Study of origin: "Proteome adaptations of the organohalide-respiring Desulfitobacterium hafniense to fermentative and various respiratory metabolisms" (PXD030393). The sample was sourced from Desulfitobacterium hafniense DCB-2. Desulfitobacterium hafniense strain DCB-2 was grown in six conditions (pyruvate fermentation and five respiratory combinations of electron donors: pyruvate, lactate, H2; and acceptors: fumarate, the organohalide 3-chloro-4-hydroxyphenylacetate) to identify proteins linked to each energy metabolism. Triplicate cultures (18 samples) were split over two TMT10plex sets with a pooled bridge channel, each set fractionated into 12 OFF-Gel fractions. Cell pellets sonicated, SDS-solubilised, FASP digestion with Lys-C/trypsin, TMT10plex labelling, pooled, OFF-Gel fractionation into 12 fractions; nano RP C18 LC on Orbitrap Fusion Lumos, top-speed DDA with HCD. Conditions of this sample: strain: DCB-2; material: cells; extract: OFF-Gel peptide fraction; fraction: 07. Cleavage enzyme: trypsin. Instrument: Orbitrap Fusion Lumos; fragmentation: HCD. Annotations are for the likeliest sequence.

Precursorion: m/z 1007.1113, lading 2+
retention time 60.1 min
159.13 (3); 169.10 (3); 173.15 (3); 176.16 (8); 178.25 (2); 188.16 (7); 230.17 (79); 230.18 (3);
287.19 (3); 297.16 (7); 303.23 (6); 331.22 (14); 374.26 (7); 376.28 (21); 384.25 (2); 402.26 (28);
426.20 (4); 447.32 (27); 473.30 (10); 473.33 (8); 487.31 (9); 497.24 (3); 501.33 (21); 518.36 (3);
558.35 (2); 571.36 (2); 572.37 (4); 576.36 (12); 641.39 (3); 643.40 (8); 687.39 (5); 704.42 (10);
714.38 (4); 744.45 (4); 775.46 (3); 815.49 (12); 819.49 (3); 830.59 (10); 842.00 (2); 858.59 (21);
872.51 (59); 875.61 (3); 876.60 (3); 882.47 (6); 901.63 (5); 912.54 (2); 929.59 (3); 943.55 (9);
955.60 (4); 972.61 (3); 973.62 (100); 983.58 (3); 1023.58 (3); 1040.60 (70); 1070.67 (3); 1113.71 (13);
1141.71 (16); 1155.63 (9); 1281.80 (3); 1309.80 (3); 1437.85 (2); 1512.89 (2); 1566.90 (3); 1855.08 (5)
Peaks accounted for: 376.28 is y1+ +K[TMT6plex], 447.32 is y2+ +A, 576.36 is y3+ +E, 704.42 is y4+ +Q, 775.46 is y5+ +A, 872.51 is y6+ +P, 943.55 is y7+ +A, 1040.60 is y8+ +P, 1155.63 is y9+ +D, 1512.89 is y10+ +K[TMT6plex], 842.00 is y12++ +AV, 331.22 is b1+ +[TMT6plex]-T, 402.26 is b2+ +A, 501.33 is b3+ +V, 858.59 is b4+ +K[TMT6plex], 973.62 is b5+ +D, 1070.67 is b6+ +P, 1141.71 is b7+ +A, 571.36 is b7++, 1309.80 is b9+ +PA, 1437.85 is b10+ +Q, 1566.90 is b11+ +E, 558.35 is y3-H2O+, 687.39 is y4-NH3+, 1023.58 is y8-NH3+, 384.25 is b2-H2O+, 955.60 is b5-H2O+, 303.23 is a1+, 374.26 is a2+, 473.33 is a3+, 830.59 is a4+, 1113.71 is a7+, 1281.80 is a9+, 169.10 is int PA, 297.16 is int PAQ, 426.20 is int PAQE, 473.30 is int K[TMT6plex]D, 497.24 is int PAQEA, 572.37 is int VK[TMT6plex]D, 641.39 is int K[TMT6plex]DPA, 643.40 is int AVK[TMT6plex]D, 230.17 is tag ion
Best hit: [TMT6plex]-TAVK[TMT6plex]DPAPAQEAK[TMT6plex]
Probability: 99%
Other contenders: -
PTMs: a TMT 6/10/11-plex tag on the N-terminus, a TMT 6/10/11-plex tag on K4 and a TMT 6/10/11-plex tag on K13
Calculated mass: 2012.1875 Da
Intensity explained: 87%
Bond coverage: 12 of 12
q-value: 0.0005
Precursor neutral mass: 2012.208 Da
Cleavage: one end was not made by the enzyme